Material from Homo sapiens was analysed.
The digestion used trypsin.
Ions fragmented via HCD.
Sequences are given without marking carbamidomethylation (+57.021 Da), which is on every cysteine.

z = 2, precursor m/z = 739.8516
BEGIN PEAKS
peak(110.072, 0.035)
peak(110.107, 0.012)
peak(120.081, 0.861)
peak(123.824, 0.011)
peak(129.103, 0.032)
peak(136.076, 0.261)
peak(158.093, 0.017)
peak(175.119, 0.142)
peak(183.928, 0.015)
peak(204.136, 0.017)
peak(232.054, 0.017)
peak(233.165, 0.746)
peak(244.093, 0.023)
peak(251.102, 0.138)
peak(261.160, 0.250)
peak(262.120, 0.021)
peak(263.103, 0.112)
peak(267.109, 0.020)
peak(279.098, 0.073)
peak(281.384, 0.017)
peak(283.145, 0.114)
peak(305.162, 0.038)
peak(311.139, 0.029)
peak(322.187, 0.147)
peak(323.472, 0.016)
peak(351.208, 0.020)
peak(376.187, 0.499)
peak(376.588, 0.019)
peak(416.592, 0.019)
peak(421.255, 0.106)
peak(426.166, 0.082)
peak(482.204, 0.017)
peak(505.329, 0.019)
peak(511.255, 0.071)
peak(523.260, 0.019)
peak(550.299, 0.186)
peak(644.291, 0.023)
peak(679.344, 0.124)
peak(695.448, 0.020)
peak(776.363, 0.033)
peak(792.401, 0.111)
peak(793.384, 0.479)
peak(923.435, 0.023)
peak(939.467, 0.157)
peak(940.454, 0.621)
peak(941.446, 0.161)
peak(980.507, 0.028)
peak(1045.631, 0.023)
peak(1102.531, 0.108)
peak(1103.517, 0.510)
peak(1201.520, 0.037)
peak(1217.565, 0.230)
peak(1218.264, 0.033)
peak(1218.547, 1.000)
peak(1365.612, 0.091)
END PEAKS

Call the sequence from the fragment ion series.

Neutral mass 1477.689 Da (precursor m/z 739.8516, 2+).

y ladder, read from the C-terminal end, beginning with water plus a proton (19.018):
y1 175.119: +156.101 = R
y2 322.187: +147.068 = F
y3 421.255: +99.068 = V
y4 550.299: +129.044 = E
y5 679.344: +129.045 = perhaps E
y6 793.384: +114.040 = N
y7 940.454: +147.070 = F
y8 1103.517: +163.063 = Y
y9 1218.547: +115.030 = D
y10 1365.612: +147.065 = F
From the last y ion to the intact peptide (MH+): 113.08 = L/I

Reading from the N-terminal end, the b series starts at a proton (1.007):
b2 261.160: +260.153 = a gap, perhaps F + L/I
b3 376.187: +115.027 = D

Partial sequence: LFDYFN[129.045]EVFR. L = Leu or Ile.

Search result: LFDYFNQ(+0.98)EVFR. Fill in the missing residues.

129.045 = Q(+0.98) (calculated 129.043)
Its calculated mass is 1477.688 Da, and the precursor gives 1477.689.

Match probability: 99%
Peak identities: immonium F 120.081, immonium Y 136.076, y1-NH3 158.093, y1 175.119, a2 233.165, internal-NQ(+0.98) 244.093, internal-DY-CO 251.102, b2 261.160, internal-FN 262.120, internal-FD 263.103, internal-DY 279.098, internal-YF-CO 283.145, y2-NH3 305.162, internal-YF 311.139, y2 322.187, b3 376.187, y3 421.255, internal-FDY 426.166, y4 550.299, y5 679.344, y6-NH3 776.363, y6 793.384, y7-NH3 923.435, y7 940.454, y8 1103.517, y9-NH3 1201.520, y9 1218.547, y10 1365.612